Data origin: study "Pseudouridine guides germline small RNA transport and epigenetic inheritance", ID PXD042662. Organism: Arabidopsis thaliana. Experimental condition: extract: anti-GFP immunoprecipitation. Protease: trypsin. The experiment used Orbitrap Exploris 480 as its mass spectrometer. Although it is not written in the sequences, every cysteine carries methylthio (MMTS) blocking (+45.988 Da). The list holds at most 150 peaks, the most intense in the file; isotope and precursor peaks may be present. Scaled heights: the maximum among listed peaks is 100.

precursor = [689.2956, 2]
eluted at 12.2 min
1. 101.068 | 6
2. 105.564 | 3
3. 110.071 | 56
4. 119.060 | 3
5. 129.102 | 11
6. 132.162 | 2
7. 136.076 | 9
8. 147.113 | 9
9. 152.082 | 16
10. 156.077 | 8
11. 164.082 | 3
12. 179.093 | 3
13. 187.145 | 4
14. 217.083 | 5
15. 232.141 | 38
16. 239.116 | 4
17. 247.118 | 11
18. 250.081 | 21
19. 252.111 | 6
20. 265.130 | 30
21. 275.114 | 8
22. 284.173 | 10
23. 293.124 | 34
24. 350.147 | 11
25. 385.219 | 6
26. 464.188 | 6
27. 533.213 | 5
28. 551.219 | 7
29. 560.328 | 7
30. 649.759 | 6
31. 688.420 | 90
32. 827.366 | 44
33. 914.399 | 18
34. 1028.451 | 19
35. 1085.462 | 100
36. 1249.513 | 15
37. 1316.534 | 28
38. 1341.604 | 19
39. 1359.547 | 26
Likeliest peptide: (+26.02)-EHGNSPGYYDGR
Est. probability: 35%
Not ruled out: none close
Measured neutral mass: 1376.577 Da
Identified fragments: 1085.46 y10, 110.07 imm(H), 827.37 y7, 232.14 y2, 293.12 b2, 265.13 a2, 1028.45 y9, 914.40 y8, 350.15 b3, 136.08 imm(Y), 275.11 b2-H2O, 551.22 b5, 464.19 b4, 533.21 b5-H2O